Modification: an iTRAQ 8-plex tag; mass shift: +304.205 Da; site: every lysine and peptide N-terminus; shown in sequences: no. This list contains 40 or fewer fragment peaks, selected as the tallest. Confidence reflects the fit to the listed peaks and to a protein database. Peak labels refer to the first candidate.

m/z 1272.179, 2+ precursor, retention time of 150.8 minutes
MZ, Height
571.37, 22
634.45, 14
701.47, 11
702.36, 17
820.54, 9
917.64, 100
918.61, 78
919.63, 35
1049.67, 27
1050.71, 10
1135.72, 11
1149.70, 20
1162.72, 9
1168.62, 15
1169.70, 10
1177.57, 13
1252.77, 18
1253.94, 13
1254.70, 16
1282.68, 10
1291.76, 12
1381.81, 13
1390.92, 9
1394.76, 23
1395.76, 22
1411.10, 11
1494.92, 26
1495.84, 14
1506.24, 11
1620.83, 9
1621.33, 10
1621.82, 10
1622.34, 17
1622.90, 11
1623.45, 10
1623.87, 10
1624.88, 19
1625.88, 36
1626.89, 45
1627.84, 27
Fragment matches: 634.45 -> b3, 820.54 -> b4, 918.61 -> y5, 1049.67 -> y6, 1050.71 -> y6 13C, 1135.72 -> b7-H2O, 1162.72 -> y7, 1252.77 -> b8, 1253.94 -> b8 13C, 1291.76 -> y8, 1381.81 -> b9, 1390.92 -> y9, 1494.92 -> b10, 1495.84 -> b10 13C, 1624.88 -> y11, 1625.88 -> b11, 1626.89 -> b11 13C
Best hit: TIDWVSFVEIMPQNQK (prob. 0.99)
Modified residues: only the fixed ones
Formula: C102[13C]14H183N27[15N]2O32S
Monoisotopic mass: 2542.3715 Da
Intensity explained: 45%
Neutral mass: 2542.343 Da

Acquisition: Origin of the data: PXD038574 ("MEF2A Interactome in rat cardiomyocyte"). The sample analysed here came from Rattus norvegicus. Sample details: strain: Sprague Dawley; material: primary neonatal cardiomyocytes; treatment: anti-Flag immunoprecipitation; medium: DMEM/F12 with 10% fetal bovine serum; mixed conditions: 3 Flag-MEF2A transfected and 3 non-transfected control IPs. The protein sample was treated with trypsin for digestion. Which instrument and fragmentation? Orbitrap Fusion and CID. MS2 resolution: low (0.5 m/z tolerance).